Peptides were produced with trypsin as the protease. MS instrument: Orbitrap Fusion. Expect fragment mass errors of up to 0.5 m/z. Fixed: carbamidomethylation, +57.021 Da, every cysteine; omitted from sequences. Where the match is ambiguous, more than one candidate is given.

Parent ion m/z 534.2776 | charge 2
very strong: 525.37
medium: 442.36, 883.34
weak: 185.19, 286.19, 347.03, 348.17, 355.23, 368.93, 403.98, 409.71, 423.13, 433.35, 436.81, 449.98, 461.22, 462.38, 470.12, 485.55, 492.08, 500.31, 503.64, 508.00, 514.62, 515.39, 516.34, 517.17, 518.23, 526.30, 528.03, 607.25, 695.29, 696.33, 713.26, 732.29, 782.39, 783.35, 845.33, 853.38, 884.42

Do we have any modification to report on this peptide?
No, none to report.

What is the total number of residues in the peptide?
10 residues in total.

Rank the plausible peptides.
- LATSYANTAR (near certain, 99%)

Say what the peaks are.
347.03	y3+
355.23	b4-H2O+
433.35	y8-H2O++
442.36	y8++
461.22	y4+
462.38	y4+ isotope
518.23	b5-H2O+
525.37	prec-H2O++
695.29	y6+
696.33	y6+ isotope
782.39	y7+
783.35	y7+ isotope
883.34	y8+
884.42	y8+ isotope

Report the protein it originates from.
Photosystem I reaction center subunit N, chloroplastic (KP509_07G046800, A0A8T2UGG6), residues 102 to 111.

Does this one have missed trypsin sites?
No site was missed.